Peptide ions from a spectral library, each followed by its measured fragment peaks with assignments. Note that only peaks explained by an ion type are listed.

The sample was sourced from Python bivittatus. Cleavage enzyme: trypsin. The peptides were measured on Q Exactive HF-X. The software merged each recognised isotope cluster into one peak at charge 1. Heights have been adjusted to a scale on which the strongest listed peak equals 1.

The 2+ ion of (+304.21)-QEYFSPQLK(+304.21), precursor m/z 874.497
226.118 / 0.07 "int PQ"
305.214 / 0.27 "intact tag"
405.278 / 0.08 "a1"
433.273 / 0.31 "b1"
451.320 / 0.56 "y1"
534.323 / 0.09 "a2"
562.316 / 0.38 "b2"
564.404 / 0.22 "y2"
675.434 / 0.03 "y3-17"
692.464 / 0.04 "y3"
697.384 / 0.12 "a3"
725.378 / 0.35 "b3"
789.515 / 0.84 "y4"
844.452 / 0.12 "a4"
872.447 / 0.39 "b4"
876.548 / 0.35 "y5"
931.485 / 0.10 "a5"
941.467 / 0.11 "b5-18"
959.479 / 0.49 "b5"
1023.621 / 0.13 "y6"
1156.594 / 0.05 "a7"
1184.591 / 0.17 "b7"
1186.679 / 0.11 "y7"
1315.720 / 0.09 "y8"
1747.985 / 1.00 "precursor"
Certainty: 0.99

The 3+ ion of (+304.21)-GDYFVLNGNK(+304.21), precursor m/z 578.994
120.081 / 0.48 "immonium F"
136.076 / 0.12 "immonium Y"
172.072 / 0.03 "int NG"
228.134 / 0.03 "int LN"
305.214 / 0.19 "intact tag"
362.236 / 0.02 "b1"
451.320 / 0.30 "y1"
477.263 / 0.29 "b2"
565.364 / 0.10 "y2"
605.356 / 0.03 "y3-17"
612.332 / 0.07 "a3"
622.384 / 0.23 "y3"
640.326 / 0.65 "b3"
719.400 / 0.10 "y4-17"
736.427 / 0.18 "y4"
759.400 / 0.24 "a4"
787.395 / 1.00 "b4"
832.485 / 0.08 "y5-17"
849.512 / 0.05 "y5"
858.468 / 0.04 "a5"
886.463 / 0.16 "b5"
999.546 / 0.03 "b6"
Certainty: 0.99

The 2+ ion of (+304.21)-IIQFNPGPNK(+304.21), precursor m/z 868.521
120.081 / 0.04 "immonium F"
155.082 / 0.02 "int PG"
242.150 / 0.02 "int IQ"
305.215 / 0.24 "intact tag"
390.304 / 0.23 "a1"
418.299 / 0.63 "b1"
451.320 / 0.23 "y1"
503.388 / 0.02 "a2"
531.383 / 0.24 "b2"
565.364 / 0.02 "y2"
631.447 / 0.03 "a3"
659.442 / 0.26 "b3"
662.416 / 0.26 "y3"
719.438 / 0.15 "y4"
778.515 / 0.06 "a4"
806.510 / 0.07 "b4"
816.491 / 1.00 "y5"
892.560 / 0.07 "a5"
913.510 / 0.02 "y6-17"
914.507 / 0.02 "y6-17 iso1"
920.554 / 0.16 "b5"
930.534 / 0.05 "y6"
931.536 / 0.06 "y6 iso1"
1057.604 / 0.04 "b7-17"
1074.628 / 0.05 "b7"
1077.601 / 0.08 "y7"
1188.638 / 0.04 "y8-17"
1205.663 / 0.04 "y8"
1318.744 / 0.07 "y9"
Certainty: 0.99

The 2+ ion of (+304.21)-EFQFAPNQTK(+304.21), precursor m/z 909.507
212.103 / 0.04 "int PN"
305.214 / 0.26 "intact tag"
340.162 / 0.05 "int PNQ"
406.262 / 0.14 "a1"
434.257 / 0.75 "b1"
451.320 / 0.39 "y1"
552.368 / 0.25 "y2"
553.331 / 0.07 "a2"
581.326 / 0.24 "b2"
663.401 / 0.06 "y3-17"
680.427 / 0.12 "y3"
681.390 / 0.11 "a3"
709.385 / 0.50 "b3"
794.470 / 0.07 "y4"
828.458 / 0.17 "a4"
856.453 / 0.54 "b4"
874.495 / 0.09 "y5-17"
891.523 / 1.00 "y5"
899.496 / 0.08 "a5"
927.490 / 0.65 "b5"
962.560 / 0.26 "y6"
1109.629 / 0.11 "y7"
1138.583 / 0.05 "b7"
1266.647 / 0.04 "b8"
1384.756 / 0.04 "y9"
1818.006 / 0.56 "precursor"
Certainty: 0.99

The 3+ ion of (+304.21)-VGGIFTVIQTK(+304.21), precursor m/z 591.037
120.081 / 0.60 "immonium F"
173.129 / 0.03 "int TV-28"
201.123 / 0.04 "int TV"
221.128 / 0.02 "int FT-28"
226.164 / 0.02 "y1^2"
231.113 / 0.32 "int FT-18"
242.150 / 0.06 "int IQ"
249.123 / 0.04 "int FT"
276.688 / 0.02 "y2^2"
305.214 / 0.10 "intact tag"
376.288 / 0.02 "a1"
404.283 / 0.13 "b1"
451.320 / 0.50 "y1"
461.304 / 0.05 "b2"
518.326 / 0.29 "b3"
534.357 / 0.03 "y2-18"
552.368 / 0.63 "y2"
603.415 / 0.18 "a4"
631.410 / 0.94 "b4"
662.416 / 0.22 "y3-18"
663.399 / 0.19 "y3-17"
680.426 / 0.35 "y3"
750.484 / 0.04 "a5"
775.500 / 0.03 "y4-18"
778.478 / 0.40 "b5"
793.510 / 0.18 "y4"
851.531 / 0.04 "a6"
861.515 / 1.00 "b6-18"
879.526 / 0.60 "b6"
892.580 / 0.02 "y5"
950.597 / 0.03 "a7"
960.582 / 0.18 "b7-18"
978.595 / 0.13 "b7"
1091.677 / 0.03 "b8"
Certainty: 0.99